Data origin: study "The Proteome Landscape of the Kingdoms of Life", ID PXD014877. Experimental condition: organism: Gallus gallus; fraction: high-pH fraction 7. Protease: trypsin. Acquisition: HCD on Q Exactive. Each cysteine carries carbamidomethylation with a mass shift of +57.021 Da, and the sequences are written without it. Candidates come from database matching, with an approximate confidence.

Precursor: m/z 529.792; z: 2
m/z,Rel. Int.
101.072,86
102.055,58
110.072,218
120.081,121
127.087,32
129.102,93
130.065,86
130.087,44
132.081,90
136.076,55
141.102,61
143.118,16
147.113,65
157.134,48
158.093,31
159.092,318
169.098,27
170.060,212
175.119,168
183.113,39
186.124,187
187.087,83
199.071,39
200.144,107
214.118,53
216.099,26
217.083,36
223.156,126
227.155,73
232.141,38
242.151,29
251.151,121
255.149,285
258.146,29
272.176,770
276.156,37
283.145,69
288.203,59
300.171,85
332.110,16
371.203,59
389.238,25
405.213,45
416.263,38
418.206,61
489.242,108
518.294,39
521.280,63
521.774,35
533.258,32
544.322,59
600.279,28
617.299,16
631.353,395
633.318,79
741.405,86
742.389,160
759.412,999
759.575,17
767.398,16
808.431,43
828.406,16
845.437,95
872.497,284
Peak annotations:
y1 175.119
y2 288.203
y3 416.263
y4 544.322
y5 631.353
y6 759.412
y7 872.497
b2 300.171
y1-NH3 158.093
y6-H2O 741.405
y6-NH3 742.389
y6-H2O^2 371.203
a2 272.176
parent-NH3^2 521.280
internal QS 216.099
internal IQ 242.151
imm(Q) 101.072
imm(W) 159.092
Rank 1: WIQSQQLR
Probability correct: 99%
Modifications: none | Molecular formula: C47H75N15O13 | Share of listed intensity explained: 54% | Bond coverage: 7 of 7 | From protein: Monofunctional C1-tetrahydrofolate synthase, mitochondrial (MTHFD1L, A0A8V0XSP4) | Order taken from the database: none